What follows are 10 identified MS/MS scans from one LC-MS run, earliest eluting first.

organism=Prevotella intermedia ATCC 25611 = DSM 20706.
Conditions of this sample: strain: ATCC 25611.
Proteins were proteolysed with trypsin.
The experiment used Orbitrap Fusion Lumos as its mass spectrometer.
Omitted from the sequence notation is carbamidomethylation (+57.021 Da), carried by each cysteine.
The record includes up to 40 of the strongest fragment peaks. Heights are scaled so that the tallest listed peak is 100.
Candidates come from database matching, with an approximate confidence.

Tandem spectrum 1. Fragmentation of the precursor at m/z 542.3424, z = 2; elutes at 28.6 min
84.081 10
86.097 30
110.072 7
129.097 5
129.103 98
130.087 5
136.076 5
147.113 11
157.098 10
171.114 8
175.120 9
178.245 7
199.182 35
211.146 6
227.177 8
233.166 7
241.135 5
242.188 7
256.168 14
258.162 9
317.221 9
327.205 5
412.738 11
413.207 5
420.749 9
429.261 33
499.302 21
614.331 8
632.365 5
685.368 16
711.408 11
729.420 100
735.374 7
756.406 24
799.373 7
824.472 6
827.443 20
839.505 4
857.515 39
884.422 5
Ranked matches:
1. IIKPTVDGLK (confident, 99%)
Modified residues: none
Explained intensity: 68%
Cleavages seen: 5 of 9
Annotated peaks: Imm-K-NH3 (84.081), Imm-L/I (86.097), y1-H2O (129.103), y1-NH3 (130.087), y1 (147.113), int. GL (171.114), a2 (199.182), b2 (227.177), y2-H2O (242.188), y3 (317.221), int. KPT (327.205), int. PTVD (413.207), y8-NH3 2+ (420.749), y8 2+ (429.261), y6 (632.365), y7-H2O (711.408), y7 (729.420), y8-H2O (839.505), y8 (857.515)

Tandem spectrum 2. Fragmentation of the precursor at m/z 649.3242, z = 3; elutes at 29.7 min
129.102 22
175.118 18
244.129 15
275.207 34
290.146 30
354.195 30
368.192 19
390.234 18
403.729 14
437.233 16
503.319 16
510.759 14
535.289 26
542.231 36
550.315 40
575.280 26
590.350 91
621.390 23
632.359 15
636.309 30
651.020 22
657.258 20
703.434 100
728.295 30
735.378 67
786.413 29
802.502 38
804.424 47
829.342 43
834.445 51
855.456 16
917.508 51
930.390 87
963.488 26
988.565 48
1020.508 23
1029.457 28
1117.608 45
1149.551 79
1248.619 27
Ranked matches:
1. KGVSYPATLVTTADHDDR (confident, 99%)
Modified residues: none
Explained intensity: 36%
Cleavages seen: 10 of 17
Annotated peaks: y1 (175.118), int. GVS (244.129), y2 (290.146), b5 (535.289), y4 (542.231), b11-H2O 2+ (550.315), y5 (657.258), y6 (728.295), b8-H2O (786.413), b8 (804.424), y7 (829.342), b9 (917.508), y8 (930.390), y9 (1029.457)

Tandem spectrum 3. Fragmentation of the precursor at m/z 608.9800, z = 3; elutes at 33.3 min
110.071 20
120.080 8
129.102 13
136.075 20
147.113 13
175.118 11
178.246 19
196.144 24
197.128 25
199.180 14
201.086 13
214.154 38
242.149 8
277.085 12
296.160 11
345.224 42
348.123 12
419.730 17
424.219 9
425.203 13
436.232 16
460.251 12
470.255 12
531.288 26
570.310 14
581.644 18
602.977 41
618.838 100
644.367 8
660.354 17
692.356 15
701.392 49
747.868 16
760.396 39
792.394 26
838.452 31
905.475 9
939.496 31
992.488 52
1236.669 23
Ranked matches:
1. QIAEM[Oxidation]PSITHGIADVAR (confident, 99%)
Modified residues: oxidation on M5
Explained intensity: 74%
Cleavages seen: 12 of 16
Annotated peaks: Imm-H (110.071), y1 (175.118), int. AE (201.086), a2 (214.154), b2 (242.149), int. EM[Oxidation] (277.085), b3-NH3 (296.160), y3 (345.224), int. AEM[Oxidation] (348.123), y8 2+ (419.730), b4-H2O (424.219), b4-NH3 (425.203), y4 (460.251), y9 2+ (470.255), y5 (531.288), y11 2+ (570.310), prec-H2O 3+ (602.977), y12 2+ (618.838), y6 (644.367), y13-CH4SO 2+ (660.354), y13 2+ (692.356), y7 (701.392), y14-H2O 2+ (747.868), y15-CH4SO 2+ (760.396), y15 2+ (792.394), y8 (838.452), y9 (939.496), y12 (1236.669)

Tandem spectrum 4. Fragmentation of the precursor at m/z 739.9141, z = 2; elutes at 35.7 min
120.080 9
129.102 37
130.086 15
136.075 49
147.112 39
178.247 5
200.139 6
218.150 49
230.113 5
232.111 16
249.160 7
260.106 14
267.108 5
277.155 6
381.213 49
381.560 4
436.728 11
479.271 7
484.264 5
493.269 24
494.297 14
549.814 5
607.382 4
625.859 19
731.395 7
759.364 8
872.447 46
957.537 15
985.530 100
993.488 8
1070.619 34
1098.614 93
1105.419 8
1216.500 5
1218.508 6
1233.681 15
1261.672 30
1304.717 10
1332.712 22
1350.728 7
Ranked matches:
1. LDRETSGLLIYAK (confident, 99%)
Modified residues: none
Explained intensity: 88%
Cleavages seen: 7 of 12
Annotated peaks: y1-H2O (129.102), y1-NH3 (130.086), Imm-Y (136.075), y1 (147.112), y2-H2O (200.139), y2 (218.150), int. IY-CO (249.160), int. IY (277.155), y3 (381.213), b8 2+ (436.728), b9-H2O 2+ (484.264), b9 2+ (493.269), y4 (494.297), b10 2+ (549.814), y5 (607.382), y11 2+ (625.859), prec-NH3 2+ (731.395), b7 (759.364), b8 (872.447), a9 (957.537), b9 (985.530), a10 (1070.619), b10 (1098.614), y11-NH3 (1233.681), b11 (1261.672), a12 (1304.717), b12 (1332.712)

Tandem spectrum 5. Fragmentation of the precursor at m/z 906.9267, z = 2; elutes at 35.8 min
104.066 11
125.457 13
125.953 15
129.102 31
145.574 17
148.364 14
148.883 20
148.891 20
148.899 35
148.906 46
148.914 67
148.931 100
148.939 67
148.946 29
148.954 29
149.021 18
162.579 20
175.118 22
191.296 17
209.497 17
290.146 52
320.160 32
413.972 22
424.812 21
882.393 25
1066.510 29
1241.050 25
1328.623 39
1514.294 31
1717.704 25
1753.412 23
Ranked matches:
1. KQNDFNALNYSLDDR (fairly confident, 90%)
Modified residues: none
Explained intensity: 14%
Cleavages seen: 4 of 14
Annotated peaks: y1 (175.118), y2 (290.146), y7 (882.393), y9 (1066.510)

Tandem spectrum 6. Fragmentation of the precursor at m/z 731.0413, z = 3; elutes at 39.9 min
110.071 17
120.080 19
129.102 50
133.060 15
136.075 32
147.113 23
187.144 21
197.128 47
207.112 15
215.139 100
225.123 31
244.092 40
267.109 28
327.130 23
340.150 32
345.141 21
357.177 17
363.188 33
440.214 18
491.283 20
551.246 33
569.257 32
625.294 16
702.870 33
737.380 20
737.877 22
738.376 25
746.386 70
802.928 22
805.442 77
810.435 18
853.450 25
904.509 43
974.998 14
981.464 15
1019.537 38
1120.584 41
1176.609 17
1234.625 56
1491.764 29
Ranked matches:
1. ELDQTISGLNTDVSNLKTDK (confident, 99%)
Modified residues: none
Explained intensity: 75%
Cleavages seen: 13 of 19
Annotated peaks: y1-H2O (129.102), y1 (147.113), a2 (215.139), b2-H2O (225.123), int. DQ (244.092), int. DQT-H2O (327.130), b3-H2O (340.150), int. DQT (345.141), int. LDQ (357.177), y3 (363.188), y4 (491.283), b5-H2O (569.257), y13 2+ (702.870), y14-H2O 2+ (737.380), y14-NH3 2+ (737.877), y14-NH3 2+ 13C (738.376), y14 2+ (746.386), y15 2+ (802.928), y7 (805.442), y16 2+ (853.450), y8 (904.509), y18 2+ (974.998), y9 (1019.537), y10 (1120.584), y11 (1234.625), y14 (1491.764)

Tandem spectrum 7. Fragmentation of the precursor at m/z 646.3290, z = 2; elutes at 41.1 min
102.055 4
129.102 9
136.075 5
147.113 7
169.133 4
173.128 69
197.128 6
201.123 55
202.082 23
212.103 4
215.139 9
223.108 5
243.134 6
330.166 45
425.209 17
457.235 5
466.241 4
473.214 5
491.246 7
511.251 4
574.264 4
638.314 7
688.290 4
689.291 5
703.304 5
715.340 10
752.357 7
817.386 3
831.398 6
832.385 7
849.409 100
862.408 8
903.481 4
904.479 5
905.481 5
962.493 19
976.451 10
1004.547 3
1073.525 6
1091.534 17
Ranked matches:
1. SLELPNFNTEK (confident, 99%)
Modified residues: none
Explained intensity: 78%
Cleavages seen: 7 of 10
Annotated peaks: Imm-E (102.055), y1-H2O (129.102), y1 (147.113), a2 (173.128), b2 (201.123), int. PN (212.103), int. LE-CO (215.139), int. LE (243.134), b3 (330.166), y7 2+ (425.209), int. PNFN (473.214), y4 (491.246), int. PNFNT (574.264), y5 (638.314), int. PNFNTE (703.304), y6 (752.357), y7-H2O (831.398), y7-NH3 (832.385), y7 (849.409), y8 (962.493), y9-H2O (1073.525), y9 (1091.534)

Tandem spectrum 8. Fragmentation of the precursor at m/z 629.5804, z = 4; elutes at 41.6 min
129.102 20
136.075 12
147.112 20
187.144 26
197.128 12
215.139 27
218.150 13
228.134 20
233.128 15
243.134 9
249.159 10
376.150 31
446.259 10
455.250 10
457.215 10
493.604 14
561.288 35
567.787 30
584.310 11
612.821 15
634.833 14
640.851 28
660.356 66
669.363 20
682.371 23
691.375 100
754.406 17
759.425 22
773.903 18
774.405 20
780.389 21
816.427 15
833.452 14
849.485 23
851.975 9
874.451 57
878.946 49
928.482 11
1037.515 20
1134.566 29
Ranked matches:
1. RQGDKDKPLELTPYDVVDDIAK (confident, 99%)
Modified residues: none
Explained intensity: 74%
Cleavages seen: 12 of 21
Annotated peaks: y1-H2O (129.102), Imm-Y (136.075), y1 (147.112), int. LT-CO (187.144), int. LT-H2O (197.128), int. LT (215.139), y2 (218.150), int. LE (243.134), int. PYD (376.150), y4 (446.259), b4 (457.215), b13 3+ (493.604), y5 (561.288), y10 2+ (567.787), b10 2+ (584.310), b11 2+ (640.851), y6 (660.356), b12-H2O 2+ (682.371), b12 2+ (691.375), y7 (759.425), y8 (874.451), b15 2+ (878.946), b16 2+ (928.482), y9 (1037.515), y10 (1134.566)

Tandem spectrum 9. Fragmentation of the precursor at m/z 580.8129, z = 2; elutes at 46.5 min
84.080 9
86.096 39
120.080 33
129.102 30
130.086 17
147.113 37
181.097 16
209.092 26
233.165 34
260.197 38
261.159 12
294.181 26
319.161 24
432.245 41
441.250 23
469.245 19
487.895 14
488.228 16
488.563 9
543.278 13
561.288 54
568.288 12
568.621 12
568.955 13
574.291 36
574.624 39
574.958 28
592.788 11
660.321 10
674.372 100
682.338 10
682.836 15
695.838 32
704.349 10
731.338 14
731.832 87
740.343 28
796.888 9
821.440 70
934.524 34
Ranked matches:
1. EPLFLELGDK (confident, 99%)
Modified residues: none
Explained intensity: 54%
Cleavages seen: 7 of 9
Annotated peaks: Imm-K-NH3 (84.080), Imm-L/I (86.096), Imm-F (120.080), y1-H2O (129.102), y1-NH3 (130.086), y1 (147.113), b2-H2O (209.092), int. LF-CO (233.165), int. LF (261.159), y3 (319.161), y4 (432.245), b4-H2O (469.245), y5-H2O (543.278), y5 (561.288), y6 (674.372), y7 (821.440), y8 (934.524)

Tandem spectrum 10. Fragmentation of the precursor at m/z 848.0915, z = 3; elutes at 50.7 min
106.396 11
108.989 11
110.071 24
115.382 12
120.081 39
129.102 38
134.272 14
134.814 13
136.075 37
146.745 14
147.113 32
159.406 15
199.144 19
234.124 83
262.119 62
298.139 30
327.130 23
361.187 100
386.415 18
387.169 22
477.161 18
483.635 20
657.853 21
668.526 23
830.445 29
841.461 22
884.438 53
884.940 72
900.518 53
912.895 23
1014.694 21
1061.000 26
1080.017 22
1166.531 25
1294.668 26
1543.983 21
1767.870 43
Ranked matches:
1. NFVVESVPDNFSTLYTHANFLK (fairly confident, 90%)
Modified residues: none
Explained intensity: 60%
Cleavages seen: 6 of 21
Annotated peaks: Imm-H (110.071), Imm-F (120.081), y1-H2O (129.102), Imm-Y (136.075), y1 (147.113), int. VV (199.144), a2 (234.124), b2 (262.119), int. PDN (327.130), b3 (361.187), y7 (830.445), y15 2+ (884.438), y15 2+ 13C (884.940), y11 (1294.668), y15 (1767.870)